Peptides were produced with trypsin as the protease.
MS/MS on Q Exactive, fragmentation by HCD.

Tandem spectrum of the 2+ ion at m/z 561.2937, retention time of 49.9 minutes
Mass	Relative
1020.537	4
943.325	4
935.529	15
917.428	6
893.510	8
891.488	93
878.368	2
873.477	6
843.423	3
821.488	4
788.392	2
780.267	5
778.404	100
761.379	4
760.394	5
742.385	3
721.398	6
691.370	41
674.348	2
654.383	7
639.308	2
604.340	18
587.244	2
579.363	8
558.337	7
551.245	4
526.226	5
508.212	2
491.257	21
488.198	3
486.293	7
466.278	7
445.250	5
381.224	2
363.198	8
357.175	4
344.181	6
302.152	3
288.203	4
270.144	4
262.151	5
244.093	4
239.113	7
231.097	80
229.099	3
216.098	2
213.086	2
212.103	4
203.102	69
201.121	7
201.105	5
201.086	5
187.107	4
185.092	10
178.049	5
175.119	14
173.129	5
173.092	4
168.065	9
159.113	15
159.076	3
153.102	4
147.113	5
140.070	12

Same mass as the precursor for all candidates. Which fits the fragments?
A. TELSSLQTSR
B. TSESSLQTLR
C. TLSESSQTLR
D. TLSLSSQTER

The answer is A.

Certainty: 99%
Interpreted peaks: y1+ (175.119), y2+ (262.151), y3+ (363.198), y4+ (491.257), y5+ (604.340), y6+ (691.370), y7+ (778.404), y8+ (891.488), y9+ (1020.537), b2+ (231.097), b3+ (344.181), y6-NH3+ (674.348), y7-H2O+ (760.394), y7-NH3+ (761.379), y8-H2O+ (873.477), b2-H2O+ (213.086), a2+ (203.102), internal-LS-CO (173.129), internal-LS (201.121)